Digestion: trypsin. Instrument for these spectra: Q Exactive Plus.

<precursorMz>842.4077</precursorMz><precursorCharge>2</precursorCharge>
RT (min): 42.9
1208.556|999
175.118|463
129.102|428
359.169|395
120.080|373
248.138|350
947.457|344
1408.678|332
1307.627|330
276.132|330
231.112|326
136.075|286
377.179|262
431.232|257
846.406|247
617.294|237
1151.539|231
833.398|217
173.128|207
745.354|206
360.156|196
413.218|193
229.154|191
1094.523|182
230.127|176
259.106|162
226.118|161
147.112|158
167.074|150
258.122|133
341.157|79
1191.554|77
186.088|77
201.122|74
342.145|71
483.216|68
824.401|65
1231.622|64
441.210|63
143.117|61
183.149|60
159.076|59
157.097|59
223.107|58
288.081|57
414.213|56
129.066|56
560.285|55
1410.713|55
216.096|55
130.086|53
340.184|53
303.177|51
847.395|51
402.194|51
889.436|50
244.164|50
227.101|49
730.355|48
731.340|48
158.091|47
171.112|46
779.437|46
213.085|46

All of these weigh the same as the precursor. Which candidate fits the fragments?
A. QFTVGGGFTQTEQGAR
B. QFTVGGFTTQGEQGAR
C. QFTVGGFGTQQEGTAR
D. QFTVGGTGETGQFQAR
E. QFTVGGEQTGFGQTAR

Candidate B: QFTVGGFTTQGEQGAR. Matched b and y fragment ions: 11 for A, 15 for B, 9 for C, 8 for D and 9 for E.

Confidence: firm
Peak labels:
mz,ion
120.08,F immonium
129.07,internal-GA
129.10,internal-VG-CO
157.10,internal-VG
158.09,y1-NH3+
173.13,internal-TV-CO
175.12,y1+
186.09,internal-QG
201.12,internal-TV
248.14,a2+
258.12,b2-H2O+
259.11,b2-NH3+
276.13,b2+
303.18,y3+
359.17,b3-H2O+
360.16,b3-NH3+
377.18,b3+
414.21,y4-NH3+
431.23,y4+
560.29,y5+
617.29,y6+
745.35,y7+
833.40,precursor-H2O++
846.41,y8+
947.46,y9+
1094.52,y10+
1151.54,y11+
1191.55,y12-NH3+
1208.56,y12+
1307.63,y13+
1408.68,y14+